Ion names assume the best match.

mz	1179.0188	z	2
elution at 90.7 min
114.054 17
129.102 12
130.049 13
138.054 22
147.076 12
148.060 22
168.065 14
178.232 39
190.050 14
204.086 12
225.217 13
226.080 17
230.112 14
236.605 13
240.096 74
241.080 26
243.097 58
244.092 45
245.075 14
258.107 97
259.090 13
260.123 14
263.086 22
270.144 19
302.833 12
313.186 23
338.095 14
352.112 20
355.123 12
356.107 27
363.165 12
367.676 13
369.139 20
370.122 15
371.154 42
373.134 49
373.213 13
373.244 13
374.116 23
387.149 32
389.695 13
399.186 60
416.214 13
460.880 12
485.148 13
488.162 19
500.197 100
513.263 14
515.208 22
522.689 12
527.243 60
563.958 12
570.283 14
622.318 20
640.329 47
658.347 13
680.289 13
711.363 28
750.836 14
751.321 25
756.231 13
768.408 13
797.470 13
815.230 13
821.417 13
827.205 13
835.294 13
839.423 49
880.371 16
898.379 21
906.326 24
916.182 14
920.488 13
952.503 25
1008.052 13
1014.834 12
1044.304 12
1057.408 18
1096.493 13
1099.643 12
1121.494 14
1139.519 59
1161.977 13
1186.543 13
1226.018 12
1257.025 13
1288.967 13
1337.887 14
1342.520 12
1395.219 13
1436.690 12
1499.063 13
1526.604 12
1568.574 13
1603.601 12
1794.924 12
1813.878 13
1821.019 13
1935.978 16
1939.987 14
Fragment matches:
- 148.060: y1
- 263.086: y2
- 835.294: y7
- 906.326: y8
- 114.054: b1
- 243.097: b2
- 371.154: b3
- 500.197: b4
- 898.379: b8
- 1139.519: b10
- 130.049: y1-H2O
- 245.075: y2-H2O
- 374.116: y3-H2O
- 680.289: b6-H2O
- 751.321: b7-H2O
- 880.371: b8-H2O
- 270.144: internal PTA
- 313.186: internal QLA
- 355.123: internal ENE-H2O
- 369.139: internal EQE-H2O
- 373.134: internal ENE
- 387.149: internal EQE
- 399.186: internal EPTA
- 488.162: internal NEED
- 527.243: internal PTAEQ
- 640.329: internal PTAEQL
ID: (ac)-AEQEPTAEQLAQIAAENEEDE [confident, 99%]
Mods: acetylation on the N-terminus
Chemical formula: C96H149N25O44
Error: +1.7 ppm
Matched intensity: 39%
Bonds covered: 10 of 20
From protein: Rho GDP-dissociation inhibitor 1 (ARHGDIA, P52565)
Observed mass: 2356.023 Da
Order not fixed by the main ion series: P5-E8, Q9-L10, A11-I13, A15-E19

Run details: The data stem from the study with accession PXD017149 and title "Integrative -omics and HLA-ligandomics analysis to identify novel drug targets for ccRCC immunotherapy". organism=Homo sapiens. Conditions of this sample: material: tumor tissue; clinical group: clear cell renal cell carcinoma; extract: HLA class II peptides (Tü39 and L243 immunoprecipitation). The peptides were not produced by a protease digestion step. Data were collected with HCD fragmentation on LTQ Orbitrap.